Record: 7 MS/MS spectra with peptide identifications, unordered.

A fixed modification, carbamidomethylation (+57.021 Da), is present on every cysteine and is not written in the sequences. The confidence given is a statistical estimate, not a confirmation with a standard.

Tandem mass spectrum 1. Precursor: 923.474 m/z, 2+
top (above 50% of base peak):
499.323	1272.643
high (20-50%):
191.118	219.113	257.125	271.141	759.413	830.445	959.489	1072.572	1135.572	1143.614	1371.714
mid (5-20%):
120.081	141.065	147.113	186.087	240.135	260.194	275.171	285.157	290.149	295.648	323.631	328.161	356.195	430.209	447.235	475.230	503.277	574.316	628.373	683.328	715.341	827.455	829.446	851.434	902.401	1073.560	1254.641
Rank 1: AFAGQVEALEAMEPAAIK, 99%
Assigned peaks: {"147.113": "y1", "260.194": "y2", "499.323": "y5", "628.373": "y6", "759.413": "y7", "830.445": "y8", "959.489": "y9", "1072.572": "y10", "1143.614": "y11", "1272.643": "y12", "1371.714": "y13", "219.113": "b2", "290.149": "b3", "475.230": "b5", "1254.641": "y12-H2O", "191.118": "a2", "447.235": "a5", "186.087": "int. GQ", "240.135": "int. PAA", "257.125": "int. AGQ", "285.157": "int. GQV", "356.195": "int. AGQV", "120.081": "imm. F"}

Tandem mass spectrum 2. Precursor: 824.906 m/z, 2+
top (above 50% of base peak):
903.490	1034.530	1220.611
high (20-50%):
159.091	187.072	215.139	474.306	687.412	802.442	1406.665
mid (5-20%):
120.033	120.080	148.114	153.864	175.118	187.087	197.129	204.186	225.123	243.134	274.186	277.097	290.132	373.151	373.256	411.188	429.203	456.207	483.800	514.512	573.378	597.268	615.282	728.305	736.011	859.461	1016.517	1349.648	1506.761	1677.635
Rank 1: ELGEWMTDNVTVVR, 99%
Assigned peaks: {"175.118": "y1", "274.186": "y2", "373.256": "y3", "474.306": "y4", "573.378": "y5", "687.412": "y6", "802.442": "y7", "903.490": "y8", "1034.530": "y9", "1220.611": "y10", "1349.648": "y11", "1406.665": "y12", "243.134": "b2", "429.203": "b4", "615.282": "b5", "1016.517": "y9-H2O", "225.123": "b2-H2O", "411.188": "b4-H2O", "597.268": "b5-H2O", "728.305": "b6-H2O", "215.139": "a2", "187.072": "int. GE", "373.151": "int. GEW", "159.091": "imm. W"}

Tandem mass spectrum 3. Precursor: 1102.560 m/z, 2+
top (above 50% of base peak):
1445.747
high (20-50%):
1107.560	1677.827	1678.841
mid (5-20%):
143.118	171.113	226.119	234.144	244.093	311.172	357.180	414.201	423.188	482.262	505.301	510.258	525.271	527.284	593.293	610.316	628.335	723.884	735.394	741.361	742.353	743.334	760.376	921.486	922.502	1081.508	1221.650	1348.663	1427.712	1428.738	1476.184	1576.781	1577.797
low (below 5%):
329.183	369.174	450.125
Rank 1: AVENITMPQLGESVTEGTISK, 99%
Assigned peaks: {"234.144": "y2", "505.301": "y5", "735.394": "y7", "921.486": "y9", "1107.560": "y11", "1445.747": "y14", "1576.781": "y15", "1677.827": "y16", "171.113": "b2", "414.201": "b4", "527.284": "b5", "628.335": "b6", "1427.712": "y14-H2O", "1428.738": "y14-NH3", "510.258": "b5-NH3", "610.316": "b6-H2O", "741.361": "b7-H2O", "742.353": "b7-NH3", "143.118": "a2", "226.119": "int. PQ", "244.093": "int. EN", "311.172": "int. NIT-H2O", "329.183": "int. NIT", "357.180": "int. ENI", "525.271": "int. PQLGE", "1577.797": "y15 M+1", "1678.841": "y16 M+1"}

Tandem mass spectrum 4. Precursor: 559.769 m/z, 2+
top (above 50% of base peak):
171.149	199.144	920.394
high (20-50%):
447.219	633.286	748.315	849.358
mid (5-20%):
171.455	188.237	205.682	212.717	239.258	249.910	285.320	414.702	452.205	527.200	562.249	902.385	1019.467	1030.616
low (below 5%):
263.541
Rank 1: VVATDADGNEK, 99%
Assigned peaks: {"447.219": "y4", "562.249": "y5", "633.286": "y6", "748.315": "y7", "849.358": "y8", "920.394": "y9", "1019.467": "y10", "199.144": "b2", "902.385": "y9-H2O", "171.149": "a2"}

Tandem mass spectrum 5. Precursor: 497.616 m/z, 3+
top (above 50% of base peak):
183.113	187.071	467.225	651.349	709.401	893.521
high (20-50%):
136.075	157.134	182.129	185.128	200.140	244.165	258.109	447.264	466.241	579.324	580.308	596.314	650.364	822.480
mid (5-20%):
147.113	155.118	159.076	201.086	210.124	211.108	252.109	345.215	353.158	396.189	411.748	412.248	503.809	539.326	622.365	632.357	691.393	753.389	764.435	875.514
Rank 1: QVGEAIAILNHTPK, 99%
Assigned peaks: {"147.113": "y1", "244.165": "y2", "345.215": "y3", "596.314": "y5", "709.401": "y6", "822.480": "y7", "411.748": "y7 2+", "893.521": "y8", "447.264": "y8 2+", "503.809": "y9 2+", "539.326": "y10 2+", "632.357": "y12 2+", "691.393": "y6-H2O", "875.514": "y8-H2O", "210.124": "b2-H2O", "211.108": "b2-NH3", "396.189": "b4-H2O", "467.225": "b5-H2O", "580.308": "b6-H2O", "651.349": "b7-H2O", "764.435": "b8-H2O", "200.140": "a2", "157.134": "int. AI-CO", "159.076": "int. GE-CO", "185.128": "int. AI", "187.071": "int. GE", "201.086": "int. EA", "252.109": "int. NH", "258.109": "int. GEA", "353.158": "int. NHT", "466.241": "int. LNHT"}

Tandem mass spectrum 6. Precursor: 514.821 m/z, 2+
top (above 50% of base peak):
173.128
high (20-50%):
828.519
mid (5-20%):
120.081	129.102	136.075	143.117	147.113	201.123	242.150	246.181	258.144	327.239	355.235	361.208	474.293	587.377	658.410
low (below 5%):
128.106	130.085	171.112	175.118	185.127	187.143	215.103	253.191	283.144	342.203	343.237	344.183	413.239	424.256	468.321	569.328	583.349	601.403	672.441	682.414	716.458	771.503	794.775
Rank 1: SIGLALIDVK, 99%
Assigned peaks: {"147.113": "y1", "246.181": "y2", "361.208": "y3", "474.293": "y4", "587.377": "y5", "658.410": "y6", "771.503": "y7", "828.519": "y8", "201.123": "b2", "258.144": "b3", "129.102": "y1-H2O", "130.085": "y1-NH3", "344.183": "y3-NH3", "424.256": "b5-H2O", "173.128": "a2", "143.117": "int. IG-CO", "171.112": "int. IG", "185.127": "int. LA", "215.103": "int. DV", "242.150": "int. GLA", "342.203": "int. LID", "355.235": "int. IGLA", "413.239": "int. ALID"}

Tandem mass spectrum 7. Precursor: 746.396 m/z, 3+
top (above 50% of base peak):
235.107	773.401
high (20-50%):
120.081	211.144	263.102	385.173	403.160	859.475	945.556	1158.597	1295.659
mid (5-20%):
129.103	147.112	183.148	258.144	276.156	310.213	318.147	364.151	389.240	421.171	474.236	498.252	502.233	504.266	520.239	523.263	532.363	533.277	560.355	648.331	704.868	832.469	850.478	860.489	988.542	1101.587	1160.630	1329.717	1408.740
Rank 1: DFTGVPLVLHGGTGIPTADIEK, 99%
Assigned peaks: {"147.112": "y1", "276.156": "y2", "389.240": "y3", "504.266": "y4", "773.401": "y7", "1158.597": "y12", "1295.659": "y13", "648.331": "y13 2+", "1408.740": "y14", "704.868": "y14 2+", "859.475": "y17 2+", "263.102": "b2", "364.151": "b3", "421.171": "b4", "520.239": "b5", "129.103": "y1-H2O", "258.144": "y2-H2O", "850.478": "y17-H2O 2+", "403.160": "b4-H2O", "502.233": "b5-H2O", "235.107": "a2", "183.148": "int. PL-CO", "211.144": "int. PL", "310.213": "int. VPL", "385.173": "int. PTAD", "498.252": "int. PTADI", "560.355": "int. PLVLH", "120.081": "imm. F"}

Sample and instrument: Peptides were produced with trypsin as the protease. Instrument used: Q Exactive HF. Fragmentation used: HCD.